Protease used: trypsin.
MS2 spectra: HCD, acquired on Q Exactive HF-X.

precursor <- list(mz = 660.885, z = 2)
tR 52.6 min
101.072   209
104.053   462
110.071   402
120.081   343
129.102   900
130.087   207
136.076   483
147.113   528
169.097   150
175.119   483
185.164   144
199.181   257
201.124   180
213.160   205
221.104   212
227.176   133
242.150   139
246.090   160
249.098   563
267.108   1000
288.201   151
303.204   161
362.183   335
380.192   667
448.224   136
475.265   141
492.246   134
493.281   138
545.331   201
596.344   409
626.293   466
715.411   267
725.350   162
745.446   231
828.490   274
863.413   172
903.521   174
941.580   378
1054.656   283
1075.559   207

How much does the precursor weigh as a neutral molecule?
1319.755 Da, which is the difference m/z − 1.00728 multiplied by 2.

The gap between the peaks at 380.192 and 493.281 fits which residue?
The gap is 113.089, which matches leucine or isoleucine (L/I), residue mass 113.084.

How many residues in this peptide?
12 residues.

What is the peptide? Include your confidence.
EHLLLANQVGVK
Match probability: 99%

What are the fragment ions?
101.07 imm. Q
110.07 imm. H
129.10 y1-H2O+
130.09 y1-NH3+
147.11 y1+
199.18 internal-LL-CO
227.18 internal-LL
249.10 b2-H2O+
267.11 b2+
303.20 y3+
362.18 b3-H2O+
380.19 b3+
475.27 b4-H2O+
493.28 b4+
715.41 y7+
828.49 y8+
941.58 y9+
1054.66 y10+